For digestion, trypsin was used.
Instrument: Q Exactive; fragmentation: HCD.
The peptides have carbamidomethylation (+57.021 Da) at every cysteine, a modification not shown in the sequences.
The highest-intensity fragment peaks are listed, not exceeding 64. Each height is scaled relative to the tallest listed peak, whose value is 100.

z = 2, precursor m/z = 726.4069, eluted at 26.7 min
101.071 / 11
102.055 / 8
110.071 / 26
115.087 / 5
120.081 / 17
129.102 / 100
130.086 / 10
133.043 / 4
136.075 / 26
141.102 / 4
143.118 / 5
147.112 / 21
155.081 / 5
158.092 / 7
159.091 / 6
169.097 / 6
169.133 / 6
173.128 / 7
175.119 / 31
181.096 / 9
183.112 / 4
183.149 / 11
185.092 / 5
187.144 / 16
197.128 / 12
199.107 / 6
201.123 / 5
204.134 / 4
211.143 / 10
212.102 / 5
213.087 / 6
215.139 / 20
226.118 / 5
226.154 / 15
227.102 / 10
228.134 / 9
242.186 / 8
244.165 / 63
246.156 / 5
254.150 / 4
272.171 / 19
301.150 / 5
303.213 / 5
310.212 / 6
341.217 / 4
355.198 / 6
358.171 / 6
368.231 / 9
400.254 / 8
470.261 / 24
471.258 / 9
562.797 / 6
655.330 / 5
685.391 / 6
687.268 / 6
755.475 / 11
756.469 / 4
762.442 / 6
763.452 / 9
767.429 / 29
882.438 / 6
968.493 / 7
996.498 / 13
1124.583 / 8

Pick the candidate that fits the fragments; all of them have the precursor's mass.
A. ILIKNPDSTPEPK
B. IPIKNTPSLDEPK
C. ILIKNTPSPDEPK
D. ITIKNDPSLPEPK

Answer: D
Matches (b and y ions) = 3 for A, 3 for B, 2 for C and 9 for D.

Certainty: 99%
Matched peaks: 102.055 (imm(E)) | 129.102 (y1-H2O) | 130.086 (y1-NH3) | 147.112 (y1) | 187.144 (a2) | 197.128 (b2-H2O) | 215.139 (b2) | 226.154 (y2-H2O) | 244.165 (y2) | 310.212 (b3-H2O) | 355.198 (y3-H2O) | 358.171 (internal KND) | 470.261 (y4) | 471.258 (internal IKND) | 562.797 (y10++) | 685.391 (b6) | 767.429 (y7) | 996.498 (y9) | 1124.583 (y10)